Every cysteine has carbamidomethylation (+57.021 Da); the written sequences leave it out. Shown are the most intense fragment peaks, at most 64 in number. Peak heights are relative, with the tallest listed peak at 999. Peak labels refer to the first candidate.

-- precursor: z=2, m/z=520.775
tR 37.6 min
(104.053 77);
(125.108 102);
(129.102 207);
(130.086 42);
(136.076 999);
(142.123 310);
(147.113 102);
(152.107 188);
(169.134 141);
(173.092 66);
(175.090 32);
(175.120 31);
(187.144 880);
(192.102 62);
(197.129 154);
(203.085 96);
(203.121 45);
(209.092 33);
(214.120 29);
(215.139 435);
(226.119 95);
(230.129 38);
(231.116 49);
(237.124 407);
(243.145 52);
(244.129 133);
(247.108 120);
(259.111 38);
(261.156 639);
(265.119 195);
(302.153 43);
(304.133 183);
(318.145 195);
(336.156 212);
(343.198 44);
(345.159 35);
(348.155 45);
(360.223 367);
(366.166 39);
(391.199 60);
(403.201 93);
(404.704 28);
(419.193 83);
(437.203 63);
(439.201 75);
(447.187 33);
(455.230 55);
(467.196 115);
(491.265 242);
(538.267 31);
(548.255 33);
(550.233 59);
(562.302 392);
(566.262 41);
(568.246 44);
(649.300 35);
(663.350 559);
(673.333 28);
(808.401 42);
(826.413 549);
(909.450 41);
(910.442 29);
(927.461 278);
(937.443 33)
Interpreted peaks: {"136.076": "Y immonium", "187.144": "a_2", "261.156": "y_2", "663.350": "y_6", "826.413": "y_7", "215.139": "b_2", "237.124": "internal TY-CO", "562.302": "y_5", "927.461": "y_8", "129.102": "y_1-H2O", "265.119": "internal TY", "197.129": "b_2-H2O", "244.129": "y_2-NH3", "247.108": "internal TY-H2O", "147.113": "y_1", "403.201": "internal TGMI", "104.053": "M immonium", "455.230": "y_8-H2O(2+)", "243.145": "y_2-H2O", "348.155": "internal TYT-H2O", "302.153": "internal GMI", "130.086": "y_1-NH3", "808.401": "y_7-H2O", "909.450": "y_8-H2O", "366.166": "internal TYT", "649.300": "b_6-H2O", "910.442": "y_8-NH3", "404.704": "y_7-H2O(2+)"}
First choice: LTYTGMINK (firm)
Modifications: none | Molecular formula: C46H77N11O14S | Share of listed intensity explained: 67% | Cleavages seen: 6 of 8 | Observed mass: 1039.535 Da | Residues whose order the peaks leave open: G5-I7

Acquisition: The peptides come from proteins digested with trypsin. Mass spectrometer: Orbitrap Fusion Lumos. Fragmentation method: HCD.